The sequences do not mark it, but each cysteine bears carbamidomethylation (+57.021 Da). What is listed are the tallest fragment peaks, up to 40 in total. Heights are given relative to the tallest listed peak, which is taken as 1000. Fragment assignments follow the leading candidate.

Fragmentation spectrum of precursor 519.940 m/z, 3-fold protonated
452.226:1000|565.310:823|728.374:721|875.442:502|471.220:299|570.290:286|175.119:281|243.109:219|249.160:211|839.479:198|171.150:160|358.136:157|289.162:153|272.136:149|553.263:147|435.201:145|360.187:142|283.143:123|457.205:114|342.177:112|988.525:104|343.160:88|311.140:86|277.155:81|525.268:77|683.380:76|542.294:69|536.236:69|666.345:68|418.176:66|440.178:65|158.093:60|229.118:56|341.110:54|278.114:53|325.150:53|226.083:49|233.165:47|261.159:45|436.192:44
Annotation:
mz,ion
175.119,y1 +R
289.162,y2 +N
452.226,y3 +Y
565.310,y4 +I
728.374,y5 +Y
875.442,y6 +F
988.525,y7 +L
229.118,b2 +LD
343.160,b3 +N
471.220,b4 +Q
570.290,b5 +V
683.380,b6 +L
158.093,y1-NH3
272.136,y2-NH3
435.201,y3-NH3
325.150,b3-H2O
553.263,b5-NH3
666.345,b6-NH3
542.294,a5
233.165,internal-LF-CO
243.109,internal-NQ
249.160,internal-YI-CO
261.159,internal-LF
277.155,internal-YI
278.114,internal-YN
283.143,internal-FY-CO
311.140,internal-FY
342.177,internal-NQV
358.136,internal-DNQ
457.205,internal-DNQV
Sequence: LDNQVLFYIYNR (0.99)
Modified residues: none
Formula: C73H108N18O20
Monoisotopic mass: 1556.7987 Da
Matched intensity: 87%
Backbone bonds with an ion: 10 of 11
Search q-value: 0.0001
From protein: Hemolymph protein (Q05432)
Protein positions: 209-220
Organism: Bombyx mori
Precursor neutral mass: 1556.798 Da

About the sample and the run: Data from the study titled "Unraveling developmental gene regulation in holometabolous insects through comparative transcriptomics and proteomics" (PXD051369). Species: Bombyx mori. Experimental condition: material: whole animal; time: egg, freshly laid (white); stage: egg. Proteolysis: trypsin. Instrument: Orbitrap Exploris 480; fragmentation: HCD.